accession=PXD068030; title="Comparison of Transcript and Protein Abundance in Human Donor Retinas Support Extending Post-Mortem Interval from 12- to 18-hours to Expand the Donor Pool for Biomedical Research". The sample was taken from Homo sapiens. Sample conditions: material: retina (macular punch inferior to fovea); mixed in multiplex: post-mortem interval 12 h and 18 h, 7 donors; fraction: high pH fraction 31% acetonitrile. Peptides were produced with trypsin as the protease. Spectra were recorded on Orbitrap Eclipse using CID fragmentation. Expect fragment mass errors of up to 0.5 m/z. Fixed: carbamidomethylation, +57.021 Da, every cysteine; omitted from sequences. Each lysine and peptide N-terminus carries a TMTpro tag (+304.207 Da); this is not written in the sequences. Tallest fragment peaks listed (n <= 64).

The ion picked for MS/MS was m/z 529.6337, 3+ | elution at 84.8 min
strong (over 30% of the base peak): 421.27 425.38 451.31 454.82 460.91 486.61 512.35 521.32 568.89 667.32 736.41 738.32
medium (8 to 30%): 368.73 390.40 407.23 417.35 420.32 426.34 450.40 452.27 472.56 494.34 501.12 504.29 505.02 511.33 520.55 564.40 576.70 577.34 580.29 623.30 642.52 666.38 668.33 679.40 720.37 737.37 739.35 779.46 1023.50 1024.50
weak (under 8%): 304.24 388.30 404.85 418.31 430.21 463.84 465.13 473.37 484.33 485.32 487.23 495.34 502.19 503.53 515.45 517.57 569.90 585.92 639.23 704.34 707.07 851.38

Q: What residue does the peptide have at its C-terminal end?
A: Arginine [R].

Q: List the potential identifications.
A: NFGLIASYLER
ID confidence: high

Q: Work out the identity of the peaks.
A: y_2 (304.24), y_3 or y_7-H2O^2 (417.35), b_5^2 (425.38), b_6^2 (460.91), b_7^2 (504.29), y_9^2 (511.33), y_4 (580.29), b_8^2 (585.92), b_3 (623.30), b_9^2 (642.52), y_5 (667.32), y_5 iso1 (668.33), b_10^2 (707.07), y_6-H2O (720.37), b_4 (736.41), b_4 iso1 (737.37), y_6 (738.32), y_6 iso1 (739.35), y_7 (851.38)